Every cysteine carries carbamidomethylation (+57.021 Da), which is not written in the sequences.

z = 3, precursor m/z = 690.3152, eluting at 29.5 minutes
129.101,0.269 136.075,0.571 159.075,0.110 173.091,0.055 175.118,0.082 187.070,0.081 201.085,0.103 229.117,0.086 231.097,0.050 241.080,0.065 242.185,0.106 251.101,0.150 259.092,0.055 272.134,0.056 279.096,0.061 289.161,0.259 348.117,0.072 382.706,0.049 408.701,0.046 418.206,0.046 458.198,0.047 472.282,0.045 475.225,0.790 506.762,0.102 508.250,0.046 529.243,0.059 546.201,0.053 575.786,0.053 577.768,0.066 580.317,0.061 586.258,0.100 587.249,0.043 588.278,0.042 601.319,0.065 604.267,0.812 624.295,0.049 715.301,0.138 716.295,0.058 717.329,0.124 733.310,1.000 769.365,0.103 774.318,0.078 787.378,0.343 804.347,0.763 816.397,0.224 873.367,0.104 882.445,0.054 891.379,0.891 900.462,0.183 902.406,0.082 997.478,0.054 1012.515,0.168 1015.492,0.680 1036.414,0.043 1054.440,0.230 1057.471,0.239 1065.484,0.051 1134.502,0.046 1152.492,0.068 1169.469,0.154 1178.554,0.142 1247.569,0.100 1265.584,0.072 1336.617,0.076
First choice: LKTEEGEIDYSAEEGENR
Posterior probability: 98%
Theoretical neutral mass: 2067.9233 Da | Protein match: Heterogeneous nuclear ribonucleoprotein L-like (HNRNPLL, Q8WVV9) | Residues: 25-42 | Protein's organism: Homo sapiens | Measured neutral mass: 2067.924 Da | Stretches of unproven order: L1-K2, T3-E5, G6-E7
Labelled peaks:
136.075,immonium Y
159.075,int. SA
173.091,int. AE-28
175.118,y1
187.070,int. EG
201.085,int. AE
229.117,int. ID
231.097,int. TE
241.080,int. EE-18
242.185,b2
251.101,int. YS
259.092,int. EE
272.134,y2-17
279.096,int. DY
289.161,y2
418.206,y3
458.198,y4-17
475.225,y4
508.250,b9^2
586.258,y5-18
601.319,b5
604.267,y5
624.295,b11-18^2
715.301,y6-18
733.310,y6
769.365,b7-18
787.378,b7
804.347,y7
873.367,y8-18
891.379,y8
900.462,b8
997.478,b9-18
1015.492,b9
1054.440,y9
1169.469,y10
1178.554,b10
1247.569,b11-18
1265.584,b11
1336.617,b12

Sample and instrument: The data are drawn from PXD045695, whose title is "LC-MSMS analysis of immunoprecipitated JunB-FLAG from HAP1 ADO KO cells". The sample analysed here came from Homo sapiens. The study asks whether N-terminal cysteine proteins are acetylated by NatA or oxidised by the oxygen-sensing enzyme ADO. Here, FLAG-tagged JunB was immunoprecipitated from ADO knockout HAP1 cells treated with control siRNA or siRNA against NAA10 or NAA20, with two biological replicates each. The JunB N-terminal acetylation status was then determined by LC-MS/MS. Conditions of this sample: strain: HAP1; material: cells; genotype: ADO knockout, transfected with JUNB-FLAG plasmid; health: chronic myelogenous leukemia derived cell line; treatment: non-targeting control siRNA; dose: 25 nM siRNA; medium: IMDM; extract: JUNB-FLAG immunoprecipitation (Flag-Trap), Arg-C digest. The spectra come from Orbitrap Eclipse, and fragmentation was by HCD.